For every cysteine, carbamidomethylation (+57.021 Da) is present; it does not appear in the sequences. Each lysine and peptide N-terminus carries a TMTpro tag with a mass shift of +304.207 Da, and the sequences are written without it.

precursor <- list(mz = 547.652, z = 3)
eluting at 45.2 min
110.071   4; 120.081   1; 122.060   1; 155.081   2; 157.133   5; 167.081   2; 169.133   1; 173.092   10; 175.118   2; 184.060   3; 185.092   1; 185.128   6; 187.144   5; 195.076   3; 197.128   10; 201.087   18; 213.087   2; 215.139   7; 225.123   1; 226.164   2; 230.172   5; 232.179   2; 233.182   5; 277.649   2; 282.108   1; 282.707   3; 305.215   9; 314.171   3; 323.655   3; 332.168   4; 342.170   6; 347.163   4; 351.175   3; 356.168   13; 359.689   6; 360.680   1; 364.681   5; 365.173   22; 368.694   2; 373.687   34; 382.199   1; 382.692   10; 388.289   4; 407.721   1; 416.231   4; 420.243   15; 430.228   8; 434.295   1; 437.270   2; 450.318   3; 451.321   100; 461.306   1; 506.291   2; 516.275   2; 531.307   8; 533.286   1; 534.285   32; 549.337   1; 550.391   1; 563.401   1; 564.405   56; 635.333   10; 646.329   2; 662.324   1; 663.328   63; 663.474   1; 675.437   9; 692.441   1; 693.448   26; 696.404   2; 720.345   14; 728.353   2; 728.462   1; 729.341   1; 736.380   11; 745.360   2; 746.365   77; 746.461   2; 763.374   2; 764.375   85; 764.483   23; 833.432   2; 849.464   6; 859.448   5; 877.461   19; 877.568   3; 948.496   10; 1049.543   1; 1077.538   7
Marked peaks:
451.321	y(1)
764.375	b(4)
746.365	b(4)-H2O
663.328	b(3)
564.405	y(2)
534.285	b(2)
693.448	y(3)
764.483	y(4)
877.461	b(5)
201.087	internal-AE
420.243	b(1)
736.380	a(4)
948.496	b(6)
197.128	internal-TL-H2O
173.092	internal-AE-CO
635.333	a(3)
305.215	cleaved tag
675.437	y(3)-H2O
215.139	internal-TL
1077.538	b(7)
849.464	a(5)
185.128	internal-LA
157.133	internal-LA-CO
859.448	b(5)-H2O
187.144	internal-TL-CO
877.568	y(5)
314.171	internal-LAE
282.707	y(2)^2+
516.275	b(2)-H2O
506.291	a(2)
226.164	y(1)^2+
1049.543	a(7)
434.295	y(1)-NH3
Possible peptides:
1. DNETLAELK, 99%
Modifications: only the fixed ones
Formula: C59[13C]14H123N13[15N]4O24
Calculated mass: 1639.9278 Da
Explained intensity: 74%
Cleavages seen: 8 of 8
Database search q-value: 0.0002
Stretches of unproven order: none

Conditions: The biological source of the sample is Homo sapiens. Proteins were subjected to digestion with trypsin. Fragmented using HCD.